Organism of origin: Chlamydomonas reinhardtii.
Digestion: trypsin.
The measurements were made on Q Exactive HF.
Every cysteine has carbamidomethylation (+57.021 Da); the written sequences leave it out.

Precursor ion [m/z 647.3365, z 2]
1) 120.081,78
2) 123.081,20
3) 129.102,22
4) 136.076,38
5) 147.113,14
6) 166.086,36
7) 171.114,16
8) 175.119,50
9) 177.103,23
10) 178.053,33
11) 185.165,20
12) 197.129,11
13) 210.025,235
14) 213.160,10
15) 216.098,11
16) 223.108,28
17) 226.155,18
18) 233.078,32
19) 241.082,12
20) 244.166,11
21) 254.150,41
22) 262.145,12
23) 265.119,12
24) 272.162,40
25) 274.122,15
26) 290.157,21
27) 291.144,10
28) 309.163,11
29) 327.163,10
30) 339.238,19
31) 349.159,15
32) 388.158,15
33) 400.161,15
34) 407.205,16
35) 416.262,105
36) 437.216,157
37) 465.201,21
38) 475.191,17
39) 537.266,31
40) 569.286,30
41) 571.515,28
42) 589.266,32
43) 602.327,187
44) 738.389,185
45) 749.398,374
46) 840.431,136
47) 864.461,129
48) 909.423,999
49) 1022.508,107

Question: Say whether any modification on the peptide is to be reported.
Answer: No modifications to list.

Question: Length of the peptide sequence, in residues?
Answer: 12 residues in total.

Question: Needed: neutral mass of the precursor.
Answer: Computed: 1292.658 Da. Method: (m/z − 1.00728) × 2.

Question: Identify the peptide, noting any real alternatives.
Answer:
#1 LGTICFADVAAR - 99%

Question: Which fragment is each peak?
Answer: {"175.119": "y1 +R", "416.262": "y4 +VAA", "602.327": "y6 +AD", "749.398": "y7 +F", "909.423": "y8 +C", "1022.508": "y9 +I", "171.114": "b2 +LG", "272.162": "b3 +T", "254.150": "b3-H2O", "244.166": "a3", "274.122": "int(IC)", "120.081": "F immonium"}

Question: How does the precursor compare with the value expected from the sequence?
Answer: The expected m/z is 647.3346, making the error +2.9 ppm.

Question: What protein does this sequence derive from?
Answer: Protein kinase domain-containing protein (CHLRE_09g393650v5, A0A2K3DDD0), residues 209 to 220.

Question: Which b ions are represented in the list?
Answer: b2 and b3.